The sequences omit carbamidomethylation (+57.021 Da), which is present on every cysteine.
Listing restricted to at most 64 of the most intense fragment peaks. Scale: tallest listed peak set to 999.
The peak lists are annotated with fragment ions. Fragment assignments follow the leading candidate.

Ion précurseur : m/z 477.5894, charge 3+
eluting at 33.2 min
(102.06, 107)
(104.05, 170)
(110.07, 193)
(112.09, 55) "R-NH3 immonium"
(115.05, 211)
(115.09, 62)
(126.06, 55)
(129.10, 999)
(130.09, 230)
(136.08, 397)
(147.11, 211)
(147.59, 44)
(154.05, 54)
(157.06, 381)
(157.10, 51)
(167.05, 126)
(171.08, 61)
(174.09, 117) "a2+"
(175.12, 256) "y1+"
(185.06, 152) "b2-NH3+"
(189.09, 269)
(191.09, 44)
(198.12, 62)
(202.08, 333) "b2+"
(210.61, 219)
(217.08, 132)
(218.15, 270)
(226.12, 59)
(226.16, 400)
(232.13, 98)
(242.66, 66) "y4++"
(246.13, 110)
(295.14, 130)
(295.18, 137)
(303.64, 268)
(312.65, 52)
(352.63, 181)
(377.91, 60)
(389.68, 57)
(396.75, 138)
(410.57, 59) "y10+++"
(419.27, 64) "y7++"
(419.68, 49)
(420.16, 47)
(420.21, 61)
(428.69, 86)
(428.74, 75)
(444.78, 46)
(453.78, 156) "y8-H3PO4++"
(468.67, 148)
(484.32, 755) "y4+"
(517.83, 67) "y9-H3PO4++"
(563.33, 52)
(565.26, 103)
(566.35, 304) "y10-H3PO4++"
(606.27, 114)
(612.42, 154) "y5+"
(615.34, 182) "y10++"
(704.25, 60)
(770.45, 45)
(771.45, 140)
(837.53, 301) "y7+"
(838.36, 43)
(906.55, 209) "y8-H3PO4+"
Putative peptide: SNPKS(+79.97)PQKPIVR - confident
Mods: phosphorylation on S5 | Theoretical neutral mass: 1429.7443 Da | Mass error: +1.5 ppm | Share of listed intensity explained: 31% | Bond coverage: 5 of 11 | Protein: Serine/threonine-protein kinase B-raf (BRAF, P15056) | Location: 147-158 | Precursor neutral mass: 1429.746 Da | Residues the ladder does not order: S1-N2, P3-S5, P6-Q7, P9-V11

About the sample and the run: The sample was taken from Homo sapiens. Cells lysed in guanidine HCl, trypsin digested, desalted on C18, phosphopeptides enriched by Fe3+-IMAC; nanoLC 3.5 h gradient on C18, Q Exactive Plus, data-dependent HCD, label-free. Sample details: health: multiple myeloma; strain: AMO-1; extract: phosphopeptide enrichment (Fe3+-IMAC). The protein sample was treated with trypsin for digestion. These are HCD spectra acquired on Q Exactive Plus.